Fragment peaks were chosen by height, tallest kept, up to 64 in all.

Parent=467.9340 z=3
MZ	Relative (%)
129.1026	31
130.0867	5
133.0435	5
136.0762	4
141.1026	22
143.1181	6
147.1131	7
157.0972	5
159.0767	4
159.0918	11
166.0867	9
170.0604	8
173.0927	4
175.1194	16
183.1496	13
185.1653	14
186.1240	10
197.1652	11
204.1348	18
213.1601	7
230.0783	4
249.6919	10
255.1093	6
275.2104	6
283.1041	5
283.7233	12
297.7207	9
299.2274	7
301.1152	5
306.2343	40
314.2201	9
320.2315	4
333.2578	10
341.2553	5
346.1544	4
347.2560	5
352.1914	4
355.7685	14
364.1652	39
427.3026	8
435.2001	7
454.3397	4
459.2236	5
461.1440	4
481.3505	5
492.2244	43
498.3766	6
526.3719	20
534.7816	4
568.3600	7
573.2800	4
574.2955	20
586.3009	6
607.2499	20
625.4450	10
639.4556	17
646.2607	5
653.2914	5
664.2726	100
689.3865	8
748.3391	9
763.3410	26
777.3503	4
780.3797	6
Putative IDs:
  (cam)-KKLVIVGDGAC(cam)GK - likely
  KK(cam)LVIVGDGAC(cam)GK - unlikely
Precursor neutral mass: 1400.780 Da
Peak annotations, taking the likeliest candidate:
129.10: y1-H2O
130.09: y1-NH3
133.04: Imm-C(cam)
147.11: y1
157.10: internal VG
185.17: internal LV-CO
186.12: b1
204.13: y2
213.16: internal LV
230.08: internal GDG
301.12: internal GDGA
314.22: b2
320.23: b5++
341.26: internal KLV
346.15: y3-H2O
364.17: y3
427.30: b3
435.20: y4
454.34: internal KLVI
492.22: y5
498.38: a4
526.37: b4
607.25: y6
639.46: b5
646.26: y7-H2O
664.27: y7
763.34: y8

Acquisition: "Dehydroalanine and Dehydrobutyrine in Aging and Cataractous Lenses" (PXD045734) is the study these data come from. This sample is of Homo sapiens origin. Conditions of this sample: material: lens fiber cells; extract: urea-insoluble fraction. The proteins were cleaved with trypsin. Instrument: Q Exactive; fragmentation: HCD.